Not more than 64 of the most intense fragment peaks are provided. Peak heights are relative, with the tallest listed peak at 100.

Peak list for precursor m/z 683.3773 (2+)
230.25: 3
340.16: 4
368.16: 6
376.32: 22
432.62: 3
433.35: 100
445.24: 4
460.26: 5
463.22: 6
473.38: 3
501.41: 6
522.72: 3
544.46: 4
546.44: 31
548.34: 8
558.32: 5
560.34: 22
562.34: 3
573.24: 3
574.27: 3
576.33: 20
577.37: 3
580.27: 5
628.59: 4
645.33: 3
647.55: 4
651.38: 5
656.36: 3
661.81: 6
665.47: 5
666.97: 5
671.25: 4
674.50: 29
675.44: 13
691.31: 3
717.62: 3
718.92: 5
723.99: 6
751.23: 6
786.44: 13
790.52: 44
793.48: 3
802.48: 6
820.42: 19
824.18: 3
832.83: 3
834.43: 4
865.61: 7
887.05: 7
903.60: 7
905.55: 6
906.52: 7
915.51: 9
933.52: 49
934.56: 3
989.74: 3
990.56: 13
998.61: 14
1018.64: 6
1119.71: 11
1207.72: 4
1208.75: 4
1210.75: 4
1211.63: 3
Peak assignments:
y1 +K(tmt): 376.32
y2 +G: 433.35
y3 +L: 546.44
y4 +E: 675.44
y5 +D: 790.52
y6 +I: 903.60
y7 +D: 1018.64
y8 +T: 1119.71
y8 2+: 560.34
b4: 463.22
b5 +I: 576.33
b6 +D: 691.31
b7 +E: 820.42
b8 +L: 933.52
b9 +G: 990.56
b4-H2O: 445.24
b5-H2O: 558.32
b7-H2O: 802.48
b8-H2O: 915.51
a5: 548.34
a8: 905.55
precursor-H2O 2+: 674.50
b5 isotope: 577.37
b8 isotope: 934.56
Best candidate: FVTDIDELGK(tmt)
Est. probability: 99%
Theoretical neutral mass: 1364.7390 Da
Intensity explained: 70%
Bond coverage: 8 of 9
From protein: Cyclin-dependent kinase 6 (CDK6, Q00534)
Location: 265-274
Precursor neutral mass: 1364.740 Da

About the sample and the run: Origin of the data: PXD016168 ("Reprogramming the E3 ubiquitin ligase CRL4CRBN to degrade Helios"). Species of origin: Homo sapiens. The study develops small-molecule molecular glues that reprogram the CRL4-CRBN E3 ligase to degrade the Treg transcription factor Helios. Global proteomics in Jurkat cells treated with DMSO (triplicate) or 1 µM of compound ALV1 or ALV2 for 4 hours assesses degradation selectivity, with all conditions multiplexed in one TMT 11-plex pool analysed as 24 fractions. Experimental condition: run type: fraction series; strain: Jurkat; material: cells; health: T-cell acute lymphoblastic leukemia cell line; time: 4 hours; tmt channels: vehicle (DMSO) x3, ALV1 1 µM, ALV2 1 µM; fraction: 15. Protein digestion was performed with trypsin. Instrument and fragmentation method: Orbitrap Fusion Lumos, CID. MS2 resolution: low (0.5 m/z tolerance).